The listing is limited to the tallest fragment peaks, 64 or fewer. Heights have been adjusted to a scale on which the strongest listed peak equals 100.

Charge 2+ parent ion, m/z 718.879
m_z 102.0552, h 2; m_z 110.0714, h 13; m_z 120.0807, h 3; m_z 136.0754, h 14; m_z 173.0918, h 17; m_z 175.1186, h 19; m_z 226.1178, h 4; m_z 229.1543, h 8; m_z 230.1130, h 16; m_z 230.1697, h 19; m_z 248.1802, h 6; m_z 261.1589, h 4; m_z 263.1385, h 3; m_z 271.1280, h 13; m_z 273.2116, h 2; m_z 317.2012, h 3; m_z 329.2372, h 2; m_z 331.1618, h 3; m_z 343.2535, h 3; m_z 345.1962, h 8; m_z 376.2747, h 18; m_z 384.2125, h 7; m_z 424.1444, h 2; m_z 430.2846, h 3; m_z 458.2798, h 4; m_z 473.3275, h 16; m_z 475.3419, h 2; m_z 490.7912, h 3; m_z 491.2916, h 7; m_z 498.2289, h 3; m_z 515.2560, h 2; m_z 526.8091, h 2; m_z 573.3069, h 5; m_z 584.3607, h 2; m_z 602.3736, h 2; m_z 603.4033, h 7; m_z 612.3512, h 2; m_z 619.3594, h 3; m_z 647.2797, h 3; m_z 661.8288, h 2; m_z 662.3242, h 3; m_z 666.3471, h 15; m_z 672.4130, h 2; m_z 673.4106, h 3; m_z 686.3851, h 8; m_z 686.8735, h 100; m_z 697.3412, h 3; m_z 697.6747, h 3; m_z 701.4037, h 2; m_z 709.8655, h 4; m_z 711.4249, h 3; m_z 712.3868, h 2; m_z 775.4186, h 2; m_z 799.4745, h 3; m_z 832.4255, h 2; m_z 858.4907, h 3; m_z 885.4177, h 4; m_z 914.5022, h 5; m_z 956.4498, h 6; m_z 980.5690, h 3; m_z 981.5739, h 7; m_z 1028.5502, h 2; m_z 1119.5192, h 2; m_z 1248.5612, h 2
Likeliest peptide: (tmt)-DLM(ox)AVFPQDR
Reliability: 90%
Modifications: a TMT 6/10/11-plex tag on the N-terminus and oxidation on M3; Elemental formula: C60[13C]4H102N15[15N]O19S; Calculated mass: 1435.7332 Da; Share of listed intensity explained: 42%; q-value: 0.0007; Protein: Endonuclease III (nth, A0A6P1ZGH1); Precursor neutral mass: 1435.743 Da; Order not shown by the fragments: A4-V5, P7-D9
Explained peaks: 686.8735 p-CH4SO++, 175.1186 y1, 230.1697 cleaved tag, 345.1962 b1, 709.8655 p-H2O++, 458.2798 b2, 317.2012 a1, 498.2289 y4-NH3, 120.0807 imm F, 430.2846 a2, 858.4907 b6-CH4SO, 711.4249 b5-CH4SO, 662.3242 y5, 612.3512 b4-CH4SO, 775.4186 b5, 515.2560 y4, 832.4255 y7, 1028.5502 y9-CH4SO

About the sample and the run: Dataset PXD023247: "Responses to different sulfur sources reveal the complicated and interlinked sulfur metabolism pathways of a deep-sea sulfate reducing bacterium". Taxonomy: Oceanidesulfovibrio marinus. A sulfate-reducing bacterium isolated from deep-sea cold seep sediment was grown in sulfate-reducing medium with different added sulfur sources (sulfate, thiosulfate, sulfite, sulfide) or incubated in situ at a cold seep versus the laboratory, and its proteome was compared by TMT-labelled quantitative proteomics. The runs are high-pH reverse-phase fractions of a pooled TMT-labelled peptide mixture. Recorded for this sample: run type: fraction series; strain: CS1; material: cells. For digestion, trypsin was used. The instrument was Q Exactive Plus, and the fragmentation method was HCD.